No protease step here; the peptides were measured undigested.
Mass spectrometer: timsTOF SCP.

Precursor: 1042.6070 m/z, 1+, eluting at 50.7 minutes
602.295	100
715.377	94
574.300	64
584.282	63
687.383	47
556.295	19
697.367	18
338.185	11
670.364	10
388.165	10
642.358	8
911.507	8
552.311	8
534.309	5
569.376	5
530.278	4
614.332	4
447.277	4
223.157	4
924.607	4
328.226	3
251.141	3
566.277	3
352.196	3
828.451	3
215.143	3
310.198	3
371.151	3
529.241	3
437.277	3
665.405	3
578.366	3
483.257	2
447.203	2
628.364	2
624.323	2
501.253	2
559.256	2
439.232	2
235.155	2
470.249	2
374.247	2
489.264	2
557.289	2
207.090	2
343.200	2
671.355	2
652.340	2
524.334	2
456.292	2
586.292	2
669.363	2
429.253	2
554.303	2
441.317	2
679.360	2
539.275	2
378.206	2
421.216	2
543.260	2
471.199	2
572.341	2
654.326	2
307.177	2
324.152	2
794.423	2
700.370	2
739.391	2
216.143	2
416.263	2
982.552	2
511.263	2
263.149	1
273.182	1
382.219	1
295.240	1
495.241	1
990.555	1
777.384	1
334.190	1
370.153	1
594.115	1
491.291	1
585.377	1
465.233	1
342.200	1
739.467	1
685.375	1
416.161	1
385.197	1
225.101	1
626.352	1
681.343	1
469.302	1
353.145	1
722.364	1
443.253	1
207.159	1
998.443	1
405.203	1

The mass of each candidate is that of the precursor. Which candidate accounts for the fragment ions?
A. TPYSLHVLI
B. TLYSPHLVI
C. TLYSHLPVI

Candidate C. Ion types: b and y; matched: 1 for A, 7 for B and 11 for C.

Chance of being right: 0.99
Interpreted peaks: 602.30 -> b5+, 715.38 -> b6+, 574.30 -> a5+, 584.28 -> b5-H2O+, 687.38 -> a6+, 697.37 -> b6-H2O+, 338.19 -> internal SHL, 388.17 -> internal YSH, 911.51 -> b8+, 447.28 -> internal HLPV, 328.23 -> y3+, 828.45 -> y7+, 215.14 -> b2+, 665.41 -> y6+, 578.37 -> y5+, 501.25 -> internal LYSH, 207.09 -> internal SH-H2O, 441.32 -> y4+, 378.21 -> b3+, 794.42 -> b7-H2O+, 370.15 -> internal YSH-H2O, 465.23 -> b4+, 225.10 -> internal SH